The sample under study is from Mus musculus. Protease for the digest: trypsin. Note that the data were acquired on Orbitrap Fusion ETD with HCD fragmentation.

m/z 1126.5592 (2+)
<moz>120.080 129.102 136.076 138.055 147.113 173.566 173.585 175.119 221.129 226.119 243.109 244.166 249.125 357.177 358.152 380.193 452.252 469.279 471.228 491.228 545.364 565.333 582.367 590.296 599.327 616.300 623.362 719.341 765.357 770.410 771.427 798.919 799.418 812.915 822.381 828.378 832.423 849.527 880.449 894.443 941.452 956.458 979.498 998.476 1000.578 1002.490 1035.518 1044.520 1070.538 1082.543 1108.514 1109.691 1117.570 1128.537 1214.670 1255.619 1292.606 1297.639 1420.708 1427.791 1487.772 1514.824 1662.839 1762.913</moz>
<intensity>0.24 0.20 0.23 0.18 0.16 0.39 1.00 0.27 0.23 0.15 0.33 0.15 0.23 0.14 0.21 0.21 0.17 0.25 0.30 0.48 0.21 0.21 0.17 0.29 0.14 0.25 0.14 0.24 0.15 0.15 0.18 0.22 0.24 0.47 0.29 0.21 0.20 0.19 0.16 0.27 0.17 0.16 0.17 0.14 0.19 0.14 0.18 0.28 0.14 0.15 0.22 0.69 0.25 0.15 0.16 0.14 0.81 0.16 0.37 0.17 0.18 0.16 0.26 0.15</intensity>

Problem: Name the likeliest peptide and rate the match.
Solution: TFNQVEIKPEMIGHYLGEF
Assignment confidence: 99%

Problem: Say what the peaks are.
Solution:
y6	765.357
y7	822.381
y11	1292.606
y12	1420.708
y14	1662.839
y17^2	1002.490
b2	249.125
b4	491.228
b5	590.296
b6	719.341
b7	832.423
b13	1487.772
b14^2	812.915
b15^2	894.443
b17^2	979.498
b18-17^2	1035.518
a2	221.129
precursor-18^2	1117.570
internal-QVE	357.177
internal-GHY	358.152
internal-PEMI	471.228
imm(F)	120.080
imm(Y)	136.076

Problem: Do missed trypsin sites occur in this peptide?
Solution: No, none.

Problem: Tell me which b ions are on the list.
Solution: b2, b4, b5, b6, b7, b13, b14, b15 and b17.

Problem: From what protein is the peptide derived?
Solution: Small ribosomal subunit protein uS19 (Rps15, P62843), residues 101 to 119.

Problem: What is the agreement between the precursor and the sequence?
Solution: Calculated m/z: 1126.5564; error: +2.4 ppm.